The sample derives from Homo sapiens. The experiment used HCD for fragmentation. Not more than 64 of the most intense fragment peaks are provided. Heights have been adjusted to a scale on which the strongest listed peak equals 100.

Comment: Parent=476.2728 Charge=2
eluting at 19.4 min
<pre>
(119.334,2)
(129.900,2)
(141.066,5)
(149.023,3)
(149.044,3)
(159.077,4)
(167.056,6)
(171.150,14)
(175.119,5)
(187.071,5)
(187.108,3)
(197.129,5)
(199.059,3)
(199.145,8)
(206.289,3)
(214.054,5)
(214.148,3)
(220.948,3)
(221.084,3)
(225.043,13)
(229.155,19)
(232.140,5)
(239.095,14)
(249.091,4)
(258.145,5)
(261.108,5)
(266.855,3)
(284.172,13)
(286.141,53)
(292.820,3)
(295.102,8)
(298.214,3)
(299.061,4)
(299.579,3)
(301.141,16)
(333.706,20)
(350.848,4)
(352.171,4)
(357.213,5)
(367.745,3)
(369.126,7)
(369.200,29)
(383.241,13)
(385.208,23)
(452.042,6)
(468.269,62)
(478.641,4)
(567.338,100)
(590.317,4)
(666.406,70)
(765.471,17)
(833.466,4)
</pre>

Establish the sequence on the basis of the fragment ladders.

For the precursor at m/z 476.2728 in charge state 2+, the neutral mass is 950.531 Da.

Here is the y series, read from the C-terminus and starting from water plus a proton (19.018):
y1 175.119: +156.101 = R
y2 232.140: +57.021 = G
y3 369.200: +137.060 = H
y4 468.269: +99.069 = V
y5 567.338: +99.069 = V
y6 666.406: +99.068 = V
y7 765.471: +99.065 = V
Last y -> MH+ (whole peptide): 186.07 = a gap (could be W, or A + D, or E + G, in either order)

Starting from a proton (1.007), the b series reads from the N-terminus:
b 187.071: +186.064 = a gap (could be W, or A + D, or E + G, in either order)
b 286.141: +99.070 = V
b 385.208: +99.067 = V

Sequence with mass gaps: [gap 186.064]VVVVHGR.

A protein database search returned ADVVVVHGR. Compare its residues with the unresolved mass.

AD weighs 186.064, for the gap of 186.064.
Whole peptide: calculated 950.530 Da, measured 950.531.

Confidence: confident
Labelled peaks:
y5 567.34
y6 666.41
y4 468.27
b3 286.14
y3 369.20
b4 385.21
y6(2+) 333.71
y7 765.47
internal VV-CO 171.15
y5(2+) 284.17
y7(2+) 383.24
internal VV 199.15
y2 232.14
b2 187.07
a3 258.15
a4 357.21
y1 175.12
y3-NH3 352.17
a2 159.08
internal VVV 298.21